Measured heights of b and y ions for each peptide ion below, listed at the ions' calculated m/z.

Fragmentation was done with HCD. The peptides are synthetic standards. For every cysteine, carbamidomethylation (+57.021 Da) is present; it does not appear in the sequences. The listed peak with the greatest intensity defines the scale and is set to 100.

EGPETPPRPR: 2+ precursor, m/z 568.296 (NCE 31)
175.119=6 (y1)
187.071=2 (b2)
272.172=11 (y2)
284.124=6 (b3)
311.693=18 (y5++)
362.217=37 (y6++)
413.167=3 (b4)
475.264=29 (y8++)
503.775=100 (y9++)
514.214=4 (b5)
525.326=6 (y4)
622.378=42 (y5)
723.426=10 (y6)
864.421=6 (b8)
961.474=3 (b9)

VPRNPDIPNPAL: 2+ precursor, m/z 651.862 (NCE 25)
197.128=1 (b2)
203.139=1 (y2)
300.192=98 (y3)
353.230=2 (b3)
396.722=2 (b7++)
414.235=4 (y4)
445.248=5 (b8++)
467.272=5 (b4)
502.270=33 (b9++)
511.287=63 (y5)
550.796=35 (b10++)
586.315=70 (b11++)
602.328=9 (y11++)
624.372=5 (y6)
679.352=18 (b6)
792.436=100 (b7)
836.451=3 (y8)
889.489=3 (b8)
1003.532=93 (b9)
1106.595=1 (y10)
1171.622=1 (b11)

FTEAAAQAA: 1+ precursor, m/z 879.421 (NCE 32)
161.092=6 (y2)
249.123=67 (b2)
289.151=26 (y3)
378.166=58 (b3)
449.203=100 (b4)
520.240=76 (b5)
591.277=68 (b6)
719.336=19 (b7)
790.373=21 (b8)

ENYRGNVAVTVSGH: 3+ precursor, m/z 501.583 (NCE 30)
156.077=2 (y1)
244.093=2 (b2)
250.627=7 (y5++)
300.130=2 (y3)
300.161=5 (y6++)
367.664=8 (b6++)
399.199=6 (y4)
417.199=19 (b7++)
452.717=7 (b8++)
500.246=100 (y5)
548.797=2 (y11++)
599.315=82 (y6)
630.328=10 (y12++)
670.352=28 (y7)
687.350=6 (y13++)
734.322=48 (b6)
833.390=35 (b7)
904.427=44 (b8)
1003.496=13 (b9)

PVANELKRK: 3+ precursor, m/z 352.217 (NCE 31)
147.113=7 (y1)
197.128=14 (b2)
216.158=2 (y3++)
268.166=9 (b3)
272.700=18 (y4++)
303.214=26 (y2)
337.221=3 (y5++)
382.208=12 (b4)
394.243=36 (y6++)
429.761=100 (y7++)
431.309=40 (y3)
479.296=73 (y8++)
511.251=8 (b5)
544.393=28 (y4)
673.436=24 (y5)
787.478=28 (y6)
858.516=13 (y7)

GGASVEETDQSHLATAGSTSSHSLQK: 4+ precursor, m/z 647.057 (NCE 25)
115.050=2 (b2)
147.113=2 (y1)
186.087=11 (b3)
273.119=12 (b4)
372.188=7 (b5)
475.287=2 (y4)
501.230=2 (b6)
516.259=2 (y10++)
537.941=1 (y16+++)
580.627=1 (y17+++)
602.302=2 (y12++)
612.346=1 (y5)
618.970=5 (y18+++)
637.820=7 (y13++)
652.652=16 (y19+++)
694.362=2 (y14++)
695.666=27 (y20+++)
699.378=2 (y6)
738.680=100 (y21+++)
762.892=1 (y15++)
771.703=37 (y22+++)
786.410=3 (y7)
800.714=26 (y23+++)
806.408=4 (y16++)
824.393=2 (y24+++)
870.437=2 (y17++)
887.458=1 (y8)
927.951=3 (y18++)
978.474=4 (y19++)
1031.512=2 (y10)
1042.996=2 (y20++)
1107.517=3 (y21++)

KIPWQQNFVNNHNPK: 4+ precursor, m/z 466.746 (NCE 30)
147.113=77 (y1)
242.186=48 (b2)
244.166=94 (y2)
263.163=13 (b4++)
358.208=42 (y3)
362.180=26 (y6++)
411.714=32 (y7++)
485.249=45 (y8++)
495.267=32 (y4)
525.318=29 (b4)
541.599=39 (y13+++)
542.270=81 (y9++)
606.299=26 (y10++)
609.310=32 (y5)
670.329=13 (y11++)
723.353=100 (y6)
822.422=42 (y7)

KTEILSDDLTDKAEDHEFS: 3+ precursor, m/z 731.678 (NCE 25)
106.050=7 (y1)
230.150=15 (b2)
253.118=34 (y2)
359.193=10 (b3)
382.161=5 (y3)
472.277=8 (b4)
481.714=20 (y8++)
519.220=15 (y4)
585.361=12 (b5)
589.752=12 (y10++)
634.247=12 (y5)
646.294=31 (y11++)
715.872=10 (b13++)
763.289=8 (y6)
780.394=8 (b14++)
787.420=10 (b7)
804.837=24 (y14++)
834.326=22 (y7)
837.907=27 (b15++)
861.379=34 (y15++)
902.447=31 (b8)
906.437=42 (b16++)
917.921=19 (y16++)
970.958=41 (b17++)
982.442=53 (y17++)
1015.531=10 (b9)
1032.966=100 (y18++)
1077.448=19 (y9)

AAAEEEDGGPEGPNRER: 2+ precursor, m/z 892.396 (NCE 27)
175.119=6 (y1)
214.119=1 (b3)
343.161=2 (b4)
472.204=2 (b5)
477.741=1 (y8++)
534.763=100 (y10++)
592.276=8 (y11++)
656.797=9 (y12++)
716.273=7 (b7)
721.319=15 (y13++)
728.380=17 (y6)
821.359=5 (y15++)
830.316=1 (b9)
856.877=1 (y16++)
1056.412=7 (b11)
1068.518=12 (y10)
1609.672=4 (b16)